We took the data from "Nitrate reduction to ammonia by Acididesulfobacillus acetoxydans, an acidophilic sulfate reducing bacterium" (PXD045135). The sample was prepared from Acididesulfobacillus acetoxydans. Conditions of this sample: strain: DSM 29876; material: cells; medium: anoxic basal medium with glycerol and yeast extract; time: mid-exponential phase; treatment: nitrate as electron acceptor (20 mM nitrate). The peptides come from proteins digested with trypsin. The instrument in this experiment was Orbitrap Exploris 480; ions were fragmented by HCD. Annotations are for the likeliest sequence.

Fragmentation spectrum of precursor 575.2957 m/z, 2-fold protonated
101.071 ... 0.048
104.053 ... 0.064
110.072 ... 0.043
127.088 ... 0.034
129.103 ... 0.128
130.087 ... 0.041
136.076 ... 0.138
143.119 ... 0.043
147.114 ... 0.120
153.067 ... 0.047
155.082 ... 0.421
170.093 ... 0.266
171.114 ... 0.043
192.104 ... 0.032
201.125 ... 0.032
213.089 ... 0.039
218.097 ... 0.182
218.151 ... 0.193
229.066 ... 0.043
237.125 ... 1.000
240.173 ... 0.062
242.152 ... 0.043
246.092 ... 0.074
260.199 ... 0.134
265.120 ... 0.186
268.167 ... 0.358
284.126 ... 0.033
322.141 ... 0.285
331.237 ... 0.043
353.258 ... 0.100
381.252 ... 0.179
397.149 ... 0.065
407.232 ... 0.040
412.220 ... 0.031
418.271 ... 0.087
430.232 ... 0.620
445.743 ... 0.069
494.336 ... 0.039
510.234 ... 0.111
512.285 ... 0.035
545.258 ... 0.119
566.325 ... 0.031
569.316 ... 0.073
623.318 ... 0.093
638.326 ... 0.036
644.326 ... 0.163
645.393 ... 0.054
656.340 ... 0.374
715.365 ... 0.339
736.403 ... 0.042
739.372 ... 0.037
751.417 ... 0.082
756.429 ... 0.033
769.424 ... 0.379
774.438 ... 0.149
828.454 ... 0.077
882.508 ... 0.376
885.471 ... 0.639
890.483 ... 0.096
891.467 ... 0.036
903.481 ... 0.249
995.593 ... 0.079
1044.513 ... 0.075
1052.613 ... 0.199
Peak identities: a(2) = 237.125; y(9) = 885.471; y(4) = 430.232; y(7) = 715.365; b(3) = 322.141; y(2) = 218.151; b(2) = 265.120; y(6) = 644.326; immonium Y = 136.076; y(1)-H2O = 129.103; y(1) = 147.114; y(5) = 545.258; y(8) = 828.454; internal-GL-CO = 143.119; internal-GLA = 242.152; internal-GL = 171.114; y(1)-NH3 = 130.087; internal-DP = 213.089; internal-PDA = 284.126; y(2)-NH3 = 201.125; y(4)-H2O = 412.220
First choice: TYGLAVDPDAK - firm
Modifications: none; Formula: C51H80N12O18; Theoretical neutral mass: 1148.5714 Da; Measured neutral mass: 1148.577 Da; Stretches of unproven order: T1-Y2, P8-D9
Likely co-fragmented peptide: NMEENLSLAK/2 at m/z 574.79, with b(2) = 246.092; y(3) = 331.237; y(4) = 418.271; y(6) = 645.393; y(7) = 774.438; y(8) = 903.481